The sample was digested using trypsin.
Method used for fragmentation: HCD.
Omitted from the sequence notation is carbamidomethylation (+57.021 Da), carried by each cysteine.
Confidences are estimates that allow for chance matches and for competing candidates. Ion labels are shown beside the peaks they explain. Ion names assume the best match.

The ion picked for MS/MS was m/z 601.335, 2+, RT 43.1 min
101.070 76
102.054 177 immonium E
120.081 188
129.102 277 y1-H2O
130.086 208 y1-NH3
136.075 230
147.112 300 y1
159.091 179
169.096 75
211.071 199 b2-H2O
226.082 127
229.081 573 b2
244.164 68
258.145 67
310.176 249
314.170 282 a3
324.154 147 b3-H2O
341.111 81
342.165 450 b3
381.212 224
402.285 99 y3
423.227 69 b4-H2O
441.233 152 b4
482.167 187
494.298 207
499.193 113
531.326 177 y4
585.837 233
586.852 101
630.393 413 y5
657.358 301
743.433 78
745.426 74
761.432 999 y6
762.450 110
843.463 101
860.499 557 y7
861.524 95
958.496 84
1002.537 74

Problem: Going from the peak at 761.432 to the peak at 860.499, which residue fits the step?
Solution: Gap 99.067: valine (V), residue mass 99.068.

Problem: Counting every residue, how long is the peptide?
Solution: Length: 10 residues.

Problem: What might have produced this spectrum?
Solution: (ac)-EGLVMVEVRK
Match probability: 99%

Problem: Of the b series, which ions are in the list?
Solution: b2, b3 and b4.